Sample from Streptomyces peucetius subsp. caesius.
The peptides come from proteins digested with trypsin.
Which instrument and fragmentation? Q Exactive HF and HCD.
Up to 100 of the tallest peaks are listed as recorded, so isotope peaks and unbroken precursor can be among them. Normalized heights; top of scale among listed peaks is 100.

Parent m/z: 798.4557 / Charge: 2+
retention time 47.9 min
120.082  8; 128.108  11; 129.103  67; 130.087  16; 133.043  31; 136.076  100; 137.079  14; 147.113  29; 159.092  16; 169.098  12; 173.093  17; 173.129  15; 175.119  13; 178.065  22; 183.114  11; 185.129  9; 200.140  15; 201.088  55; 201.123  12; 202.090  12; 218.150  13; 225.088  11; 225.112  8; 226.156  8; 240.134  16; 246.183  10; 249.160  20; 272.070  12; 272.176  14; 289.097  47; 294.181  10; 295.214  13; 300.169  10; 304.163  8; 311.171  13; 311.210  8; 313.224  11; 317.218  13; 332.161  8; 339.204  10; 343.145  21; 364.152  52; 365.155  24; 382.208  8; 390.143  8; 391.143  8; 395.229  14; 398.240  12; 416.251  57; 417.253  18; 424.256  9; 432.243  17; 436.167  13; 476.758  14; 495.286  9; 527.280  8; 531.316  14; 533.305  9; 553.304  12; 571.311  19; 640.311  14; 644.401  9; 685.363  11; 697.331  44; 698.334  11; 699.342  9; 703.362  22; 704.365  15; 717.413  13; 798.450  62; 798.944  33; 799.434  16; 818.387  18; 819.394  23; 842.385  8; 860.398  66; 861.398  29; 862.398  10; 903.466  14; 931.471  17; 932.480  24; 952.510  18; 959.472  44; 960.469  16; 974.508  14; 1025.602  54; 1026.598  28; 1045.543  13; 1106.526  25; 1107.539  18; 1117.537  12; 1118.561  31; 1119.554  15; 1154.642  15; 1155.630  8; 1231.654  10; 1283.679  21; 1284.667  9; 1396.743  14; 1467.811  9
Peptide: KAIEEPVNAIVDAVK
Posterior probability: 0.99
Chemical formula: C71H122N18O23
Calculated mass: 1594.8930 Da
Precursor mass error: +2.4 ppm
Share of listed intensity explained: 27%
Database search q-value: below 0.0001
Organism: Streptomyces peucetius
Stretches of unproven order: P6-A9
What each peak is: 129.103 is y1-18, 798.450 is precursor^2+, 1025.602 is y10, 147.113 is y1, 1026.598 is y10 13C, 1283.679 is y12, 571.311 is b5, 952.510 is b9, 432.243 is y4, 130.087 is y1-17, 200.140 is b2, 1154.642 is y11, 531.316 is y5, 476.758 is b9^2+, 317.218 is y3, 311.171 is internal-PVN, 295.214 is b3-18, 398.240 is internal-VNAI, 553.304 is b5-18, 183.114 is b2-17, 313.224 is b3, 246.183 is y2, 1467.811 is y14, 424.256 is b4-18, 533.305 is b10^2+, 644.401 is y6, 382.208 is internal-PVNA